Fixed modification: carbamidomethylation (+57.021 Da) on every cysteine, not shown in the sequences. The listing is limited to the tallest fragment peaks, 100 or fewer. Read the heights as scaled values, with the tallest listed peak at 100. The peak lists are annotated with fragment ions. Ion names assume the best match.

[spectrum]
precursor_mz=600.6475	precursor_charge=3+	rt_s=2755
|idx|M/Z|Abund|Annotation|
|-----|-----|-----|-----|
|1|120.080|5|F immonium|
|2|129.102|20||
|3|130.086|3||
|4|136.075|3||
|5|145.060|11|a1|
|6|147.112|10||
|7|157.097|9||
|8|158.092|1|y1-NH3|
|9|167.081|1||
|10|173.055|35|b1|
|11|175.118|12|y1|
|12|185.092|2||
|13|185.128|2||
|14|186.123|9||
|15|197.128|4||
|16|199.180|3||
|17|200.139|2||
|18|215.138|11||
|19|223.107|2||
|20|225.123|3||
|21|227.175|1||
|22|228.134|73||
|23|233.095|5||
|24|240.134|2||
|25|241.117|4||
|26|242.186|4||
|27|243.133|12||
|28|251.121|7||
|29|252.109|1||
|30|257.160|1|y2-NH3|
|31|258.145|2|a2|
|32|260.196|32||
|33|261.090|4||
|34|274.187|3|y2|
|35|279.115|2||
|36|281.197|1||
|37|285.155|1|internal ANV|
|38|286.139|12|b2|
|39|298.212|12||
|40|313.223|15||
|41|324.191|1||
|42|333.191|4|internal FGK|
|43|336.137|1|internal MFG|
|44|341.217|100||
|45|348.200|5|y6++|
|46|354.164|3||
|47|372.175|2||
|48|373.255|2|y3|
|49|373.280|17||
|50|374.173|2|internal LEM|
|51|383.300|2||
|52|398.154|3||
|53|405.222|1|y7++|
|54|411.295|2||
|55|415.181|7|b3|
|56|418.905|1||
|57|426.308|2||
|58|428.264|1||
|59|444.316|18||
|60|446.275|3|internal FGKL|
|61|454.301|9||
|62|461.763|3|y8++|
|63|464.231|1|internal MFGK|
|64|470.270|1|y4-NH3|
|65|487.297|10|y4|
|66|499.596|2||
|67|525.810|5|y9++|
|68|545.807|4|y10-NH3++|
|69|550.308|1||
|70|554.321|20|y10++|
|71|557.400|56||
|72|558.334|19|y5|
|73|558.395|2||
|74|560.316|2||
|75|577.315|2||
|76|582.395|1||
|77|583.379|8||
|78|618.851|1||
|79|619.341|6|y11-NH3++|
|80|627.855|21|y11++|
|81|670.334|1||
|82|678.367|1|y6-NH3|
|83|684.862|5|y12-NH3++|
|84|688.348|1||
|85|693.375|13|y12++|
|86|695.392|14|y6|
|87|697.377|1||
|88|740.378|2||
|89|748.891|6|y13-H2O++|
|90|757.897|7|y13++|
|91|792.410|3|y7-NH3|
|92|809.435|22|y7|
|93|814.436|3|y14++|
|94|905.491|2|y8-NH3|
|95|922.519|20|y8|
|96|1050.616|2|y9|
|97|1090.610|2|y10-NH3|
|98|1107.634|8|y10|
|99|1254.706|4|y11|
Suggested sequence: (carb)-ELEMFGKLNHANVVR (confidence 0.99)
Chemical formula: C78H126N24O23S
Theoretical neutral mass: 1798.9148 Da
Matched intensity: 38%
Backbone bonds with an ion: 14 of 14
Species: Homo sapiens
Residues whose order the peaks leave open: none

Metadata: Organism(s): Homo sapiens. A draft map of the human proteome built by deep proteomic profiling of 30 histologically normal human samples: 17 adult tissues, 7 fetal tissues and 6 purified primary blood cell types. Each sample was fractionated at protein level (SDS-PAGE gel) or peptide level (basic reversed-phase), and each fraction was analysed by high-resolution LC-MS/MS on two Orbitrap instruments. Recorded for this sample: clinical group: histologically normal; time: fetal; material: testis; extract: basic reversed-phase peptide fractionation; method: basic reversed-phase fractionation, LTQ Orbitrap Elite; fraction: 28. The proteins were cleaved with trypsin. How were the ions fragmented? By HCD.